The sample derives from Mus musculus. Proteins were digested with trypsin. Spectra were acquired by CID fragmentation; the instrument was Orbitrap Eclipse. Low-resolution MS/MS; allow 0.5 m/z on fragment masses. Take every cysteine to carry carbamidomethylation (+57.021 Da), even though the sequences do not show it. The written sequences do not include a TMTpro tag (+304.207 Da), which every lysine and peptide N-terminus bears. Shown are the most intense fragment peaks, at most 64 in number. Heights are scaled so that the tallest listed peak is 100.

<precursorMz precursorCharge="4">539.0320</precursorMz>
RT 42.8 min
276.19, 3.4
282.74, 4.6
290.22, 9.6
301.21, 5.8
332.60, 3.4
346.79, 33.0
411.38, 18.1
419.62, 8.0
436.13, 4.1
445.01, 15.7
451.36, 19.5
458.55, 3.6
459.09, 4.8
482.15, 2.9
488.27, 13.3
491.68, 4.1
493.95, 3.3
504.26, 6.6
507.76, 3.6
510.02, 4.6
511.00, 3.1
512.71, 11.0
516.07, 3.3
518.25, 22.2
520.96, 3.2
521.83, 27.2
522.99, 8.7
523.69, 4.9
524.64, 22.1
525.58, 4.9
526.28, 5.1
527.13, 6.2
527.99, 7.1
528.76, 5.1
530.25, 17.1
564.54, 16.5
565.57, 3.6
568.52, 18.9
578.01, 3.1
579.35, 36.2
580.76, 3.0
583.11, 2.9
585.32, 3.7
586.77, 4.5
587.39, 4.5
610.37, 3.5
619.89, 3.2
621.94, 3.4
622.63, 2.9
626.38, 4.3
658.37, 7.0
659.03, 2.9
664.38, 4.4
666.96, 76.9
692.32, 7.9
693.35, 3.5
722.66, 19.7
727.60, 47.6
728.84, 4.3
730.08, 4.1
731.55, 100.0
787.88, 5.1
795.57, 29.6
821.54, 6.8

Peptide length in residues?
The peptide has 12 residues.

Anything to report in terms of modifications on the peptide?
Modifications to report: none.

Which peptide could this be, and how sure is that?
- NCLECQQHSQLK | near certain, 99%

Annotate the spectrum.
m/z 731.55: y9 2+ or b9 2+
m/z 666.96: y8 2+
m/z 579.35: b2
m/z 346.79: y3 2+ or b3 2+
m/z 795.57: b10 2+
m/z 722.66: b9-H2O 2+ or y9-H2O 2+
m/z 451.36: y1
m/z 411.38: b4 2+
m/z 564.54: y2
m/z 445.01: y8 3+
m/z 488.27: y9 3+
m/z 290.22: b2 2+
m/z 821.54: b4
m/z 565.57: y2 isotope

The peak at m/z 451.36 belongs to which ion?
m/z: 451.36 | Ion: y1 | Description: the last residue (K), charge 1+